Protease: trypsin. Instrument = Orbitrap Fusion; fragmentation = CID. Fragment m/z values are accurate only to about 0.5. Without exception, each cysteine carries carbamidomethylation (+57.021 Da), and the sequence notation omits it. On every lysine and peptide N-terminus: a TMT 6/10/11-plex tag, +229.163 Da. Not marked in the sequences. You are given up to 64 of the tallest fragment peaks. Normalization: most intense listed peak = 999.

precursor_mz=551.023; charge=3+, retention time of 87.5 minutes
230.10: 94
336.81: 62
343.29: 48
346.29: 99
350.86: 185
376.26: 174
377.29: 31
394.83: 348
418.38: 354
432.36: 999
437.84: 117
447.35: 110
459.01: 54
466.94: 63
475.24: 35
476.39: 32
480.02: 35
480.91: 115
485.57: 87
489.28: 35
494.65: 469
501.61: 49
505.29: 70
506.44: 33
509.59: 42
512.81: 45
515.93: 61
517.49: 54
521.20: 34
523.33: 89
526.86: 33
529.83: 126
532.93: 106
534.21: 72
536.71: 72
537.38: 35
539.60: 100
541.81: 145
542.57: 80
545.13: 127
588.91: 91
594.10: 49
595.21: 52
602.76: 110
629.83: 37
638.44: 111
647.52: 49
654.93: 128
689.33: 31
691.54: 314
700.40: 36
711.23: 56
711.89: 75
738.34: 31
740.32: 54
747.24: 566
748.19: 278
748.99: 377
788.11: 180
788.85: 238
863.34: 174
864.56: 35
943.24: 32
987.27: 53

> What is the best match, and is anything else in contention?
{"LKYPPFAK": "firm"}

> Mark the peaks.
{"343.29": "b(1)", "346.29": "y(4)^2", "350.86": "b(2)^2", "376.26": "y(1)", "377.29": "y(1) iso1", "394.83": "y(5)^2", "432.36": "b(3)^2", "447.35": "y(2)", "480.91": "b(4)^2", "529.83": "b(5)^2", "545.13": "precursor-H2O^3", "602.76": "b(6)^2", "638.44": "b(7)^2", "654.93": "y(7)^2", "691.54": "y(4)", "700.40": "b(2)"}

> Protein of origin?
3'-5' exoribonuclease 1 (ERI1, Q8IV48), residues 248 to 255.

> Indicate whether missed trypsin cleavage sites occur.
1, namely after K2.

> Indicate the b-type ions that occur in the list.
b1, b2, b3, b4, b5, b6 and b7.

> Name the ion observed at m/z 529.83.
m/z 529.83 corresponds to b(5)^2, i.e. the first 5 residues (LKYPP), charge 2+.